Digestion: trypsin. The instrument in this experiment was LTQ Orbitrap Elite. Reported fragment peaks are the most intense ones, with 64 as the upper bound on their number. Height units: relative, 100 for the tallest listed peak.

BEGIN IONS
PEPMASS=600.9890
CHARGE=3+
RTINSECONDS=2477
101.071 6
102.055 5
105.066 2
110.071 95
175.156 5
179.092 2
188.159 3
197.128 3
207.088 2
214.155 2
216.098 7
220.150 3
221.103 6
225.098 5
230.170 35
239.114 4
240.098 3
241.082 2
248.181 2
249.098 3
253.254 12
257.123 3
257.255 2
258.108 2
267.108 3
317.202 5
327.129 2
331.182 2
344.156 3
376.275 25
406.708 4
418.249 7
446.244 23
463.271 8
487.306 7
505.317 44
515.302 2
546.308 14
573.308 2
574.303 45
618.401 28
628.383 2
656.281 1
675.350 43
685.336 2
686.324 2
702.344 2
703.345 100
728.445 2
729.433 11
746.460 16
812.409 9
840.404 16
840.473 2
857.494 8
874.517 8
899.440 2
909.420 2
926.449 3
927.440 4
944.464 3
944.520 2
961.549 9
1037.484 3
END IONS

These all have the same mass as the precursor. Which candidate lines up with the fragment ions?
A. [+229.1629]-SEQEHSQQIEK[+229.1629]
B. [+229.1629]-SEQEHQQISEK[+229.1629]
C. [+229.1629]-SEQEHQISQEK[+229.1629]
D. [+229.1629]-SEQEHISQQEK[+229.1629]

Answer: A
The counts of b and y ions that match are 12 for A, 8 for B, 8 for C and 8 for D.

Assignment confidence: 99%
Interpreted peaks:
  101.07 imm(Q)
  102.06 imm(E)
  110.07 imm(H)
  207.09 int(HS-H2O)
  216.10 int(SQ)
  225.10 int(HS)
  230.17 intact tag
  239.11 int(EH-CO)
  240.10 int(EQ-H2O)
  249.10 int(EH-H2O)
  257.12 int(QQ)
  258.11 int(EQ)
  267.11 int(EH)
  317.20 b1
  344.16 int(SQQ)
  376.28 y1
  418.25 a2
  446.24 b2
  487.31 y2-H2O
  505.32 y2
  546.31 a3
  574.30 b3
  618.40 y3
  675.35 a4
  685.34 b4-H2O
  686.32 b4-NH3
  703.35 b4
  728.45 y4-H2O
  729.43 y4-NH3
  746.46 y4
  812.41 a5
  840.40 b5
  857.49 y5-NH3
  874.52 y5
  899.44 a6
  909.42 b6-H2O
  927.44 b6
  944.52 y6-NH3
  961.55 y6
  1037.48 b7-H2O